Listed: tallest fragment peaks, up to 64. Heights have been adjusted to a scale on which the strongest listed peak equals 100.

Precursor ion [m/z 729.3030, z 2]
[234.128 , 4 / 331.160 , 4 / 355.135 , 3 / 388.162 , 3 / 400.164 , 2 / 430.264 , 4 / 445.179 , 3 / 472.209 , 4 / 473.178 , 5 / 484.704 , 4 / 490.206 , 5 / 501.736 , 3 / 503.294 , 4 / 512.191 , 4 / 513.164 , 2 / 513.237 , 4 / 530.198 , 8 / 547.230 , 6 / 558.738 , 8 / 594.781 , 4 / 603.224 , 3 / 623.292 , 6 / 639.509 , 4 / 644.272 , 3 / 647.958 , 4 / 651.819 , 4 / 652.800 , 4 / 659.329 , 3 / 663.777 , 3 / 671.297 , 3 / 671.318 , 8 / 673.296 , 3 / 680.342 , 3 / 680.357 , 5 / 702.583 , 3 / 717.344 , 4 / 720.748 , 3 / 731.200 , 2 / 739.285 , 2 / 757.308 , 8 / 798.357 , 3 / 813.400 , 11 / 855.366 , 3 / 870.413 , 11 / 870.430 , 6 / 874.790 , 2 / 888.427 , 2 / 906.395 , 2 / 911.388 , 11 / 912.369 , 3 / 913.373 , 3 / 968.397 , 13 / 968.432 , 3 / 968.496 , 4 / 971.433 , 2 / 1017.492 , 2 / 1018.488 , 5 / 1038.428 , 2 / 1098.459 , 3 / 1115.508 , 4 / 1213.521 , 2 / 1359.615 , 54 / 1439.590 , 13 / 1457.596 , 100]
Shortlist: {"GGGGNFGPGPGS[Phospho]NFR": 0.99}
Mods: phosphorylation on S12
Monoisotopic mass: 1456.5885 Da
Error: +2.0 ppm
Explained intensity: 50%
Bond coverage: 6 of 14
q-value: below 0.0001
Species: Homo sapiens
Peaks accounted for: b(6)-NH3 473.18, y(9)++ 484.70, b(6) 490.21, b(7)-NH3 530.20, b(7) 547.23, y(12)-H3PO4++ 594.78, y(4) 603.22, y(13)-H3PO4++ 623.29, b(8) 644.27, y(6)-H3PO4 659.33, y(13)-NH3++ 663.78, y(6)-H2O 739.29, y(6) 757.31, b(10) 798.36, y(8)-H3PO4 813.40, b(11) 855.37, y(9)-H3PO4 870.43, y(8) 911.39, y(9) 968.40, y(10)-H3PO4 1017.49, b(13)-H3PO4 1038.43, y(10)-NH3 1098.46, p 1457.60

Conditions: In terms of species, the sample is from Homo sapiens. Sample details: strain: HEK293T; material: cell lysate; extract: TiO2 phosphopeptide enrichment. Proteolytic enzyme: trypsin.